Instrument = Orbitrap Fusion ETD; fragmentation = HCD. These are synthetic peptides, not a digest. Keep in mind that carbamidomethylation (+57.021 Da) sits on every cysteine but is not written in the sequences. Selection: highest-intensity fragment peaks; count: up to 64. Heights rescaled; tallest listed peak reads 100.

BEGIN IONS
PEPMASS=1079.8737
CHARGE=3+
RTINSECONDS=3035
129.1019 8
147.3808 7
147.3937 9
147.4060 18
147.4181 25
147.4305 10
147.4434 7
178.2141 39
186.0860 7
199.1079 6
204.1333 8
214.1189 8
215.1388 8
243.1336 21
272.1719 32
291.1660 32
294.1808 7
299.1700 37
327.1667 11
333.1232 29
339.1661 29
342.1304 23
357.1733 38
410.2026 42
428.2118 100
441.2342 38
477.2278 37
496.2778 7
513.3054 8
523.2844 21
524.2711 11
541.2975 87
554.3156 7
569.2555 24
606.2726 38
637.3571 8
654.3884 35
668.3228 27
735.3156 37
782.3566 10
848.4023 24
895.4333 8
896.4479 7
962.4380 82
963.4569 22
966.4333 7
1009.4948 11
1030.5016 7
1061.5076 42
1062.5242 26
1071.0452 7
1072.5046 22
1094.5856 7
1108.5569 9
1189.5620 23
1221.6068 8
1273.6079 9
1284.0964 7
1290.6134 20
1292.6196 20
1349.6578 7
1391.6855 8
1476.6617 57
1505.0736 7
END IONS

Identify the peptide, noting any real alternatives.
- EINAILPTLEPEDLNVGETQVNLEEGESGK - 0.99

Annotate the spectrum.
204.1333: y2, 291.1660: y3, 477.2278: y5, 606.2726: y6, 735.3156: y7, 848.4023: y8, 962.4380: y9, 1061.5076: y10, 1189.5620: y11, 1290.6134: y12, 1476.6617: y14, 1072.5046: y20²⁺, 1292.6196: y24²⁺, 243.1336: b2, 357.1733: b3, 428.2118: b4, 541.2975: b5, 654.3884: b6, 129.1019: y1-H2O, 1284.0964: y24-NH3²⁺, 339.1661: b3-H2O, 410.2026: b4-H2O, 523.2844: b5-H2O, 524.2711: b5-NH3, 637.3571: b6-NH3, 215.1388: a2, 513.3054: a5, 186.0860: internal NA, 199.1079: internal PT, 214.1189: internal NV, 299.1700: internal INA, 342.1304: internal PED, 441.2342: internal PTLE, 569.2555: internal PEDLN, 668.3228: internal PEDLNV, 963.4569: y9 13C, 1062.5242: y10 13C